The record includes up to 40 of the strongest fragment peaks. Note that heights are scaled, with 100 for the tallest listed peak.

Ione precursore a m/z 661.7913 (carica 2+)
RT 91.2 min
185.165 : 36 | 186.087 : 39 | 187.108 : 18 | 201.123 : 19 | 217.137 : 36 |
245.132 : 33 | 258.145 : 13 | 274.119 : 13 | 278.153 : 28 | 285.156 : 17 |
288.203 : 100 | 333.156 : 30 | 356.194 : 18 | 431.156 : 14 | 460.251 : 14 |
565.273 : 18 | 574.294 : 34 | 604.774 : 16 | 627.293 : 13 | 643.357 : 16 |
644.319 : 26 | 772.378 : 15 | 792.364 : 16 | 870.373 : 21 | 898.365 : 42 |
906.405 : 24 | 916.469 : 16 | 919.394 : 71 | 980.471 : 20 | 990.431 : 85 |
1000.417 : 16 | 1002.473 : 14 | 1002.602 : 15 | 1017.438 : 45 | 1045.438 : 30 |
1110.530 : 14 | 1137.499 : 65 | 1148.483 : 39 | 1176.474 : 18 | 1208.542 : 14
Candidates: {"NAFAGESQAFMK, carrying a sodium ion in place of a proton (+21.982 Da) at an undetermined site": "90%"}
Protein: Rubrerythrin (CT1327, Q8KCT4); Taxon: Chlorobaculum tepidum; Neutral mass: 1321.568 Da
Ions assigned: 186.087 -> b2, 278.153 -> y2, 333.156 -> b3, 604.774 -> y11++, 870.373 -> a9, 898.365 -> b9, 919.394 -> y8, 990.431 -> y9, 1017.438 -> a10, 1045.438 -> b10, 1137.499 -> y10, 1148.483 -> a11, 1176.474 -> b11, 1208.542 -> y11

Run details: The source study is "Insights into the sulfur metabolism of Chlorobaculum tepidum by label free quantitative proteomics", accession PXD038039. Derived from Chlorobaculum tepidum TLS. The sample: material: whole cell lysate; time: 40 hours post incubation. The protein sample was treated with trypsin for digestion. Ions fragmented via HCD.